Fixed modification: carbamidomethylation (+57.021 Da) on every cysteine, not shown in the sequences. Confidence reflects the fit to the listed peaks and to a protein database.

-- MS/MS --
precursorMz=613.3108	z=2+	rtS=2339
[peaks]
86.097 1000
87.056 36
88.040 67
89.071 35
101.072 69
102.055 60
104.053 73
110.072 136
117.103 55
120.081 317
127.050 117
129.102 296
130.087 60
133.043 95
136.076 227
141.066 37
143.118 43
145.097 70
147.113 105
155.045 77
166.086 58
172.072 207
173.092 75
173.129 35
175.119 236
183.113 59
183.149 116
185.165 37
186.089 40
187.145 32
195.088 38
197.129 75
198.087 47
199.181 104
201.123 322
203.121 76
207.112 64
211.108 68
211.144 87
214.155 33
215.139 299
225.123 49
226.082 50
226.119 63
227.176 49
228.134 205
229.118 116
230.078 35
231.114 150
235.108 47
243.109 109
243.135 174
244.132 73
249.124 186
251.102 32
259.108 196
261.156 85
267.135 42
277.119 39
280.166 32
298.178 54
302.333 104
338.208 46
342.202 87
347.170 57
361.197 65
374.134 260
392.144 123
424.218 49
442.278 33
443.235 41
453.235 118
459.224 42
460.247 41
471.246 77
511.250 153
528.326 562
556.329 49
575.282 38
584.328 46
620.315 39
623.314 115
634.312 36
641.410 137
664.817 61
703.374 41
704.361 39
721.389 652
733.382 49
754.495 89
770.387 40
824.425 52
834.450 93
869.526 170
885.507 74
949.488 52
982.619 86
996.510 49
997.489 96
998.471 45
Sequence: EFDIPISYNK (very high)
Chemical formula: C57H84N12O18 | Monoisotopic mass: 1224.6027 Da | Intensity explained: 40% | Measured neutral mass: 1224.607 Da
Fragment assignments:
147.11 y1
261.16 y2
424.22 y3
511.25 y4
721.39 y6
361.20 y6++
949.49 y8
277.12 b2
392.14 b3
129.10 y1-H2O
130.09 y1-NH3
244.13 y2-NH3
703.37 y6-H2O
704.36 y6-NH3
259.11 b2-H2O
374.13 b3-H2O
102.06 a1
249.12 a2
280.17 internal-PIS-H2O
298.18 internal-PIS
575.28 internal-PISYN
86.10 immonium L/I
87.06 immonium N
88.04 immonium D
120.08 immonium F
136.08 immonium Y

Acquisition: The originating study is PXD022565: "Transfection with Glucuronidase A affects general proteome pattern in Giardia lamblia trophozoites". The sample is from Giardia duodenalis assemblage B. Peptides were generated by digestion with trypsin. Instrument used: Q Exactive HF. Fragmentation used: HCD.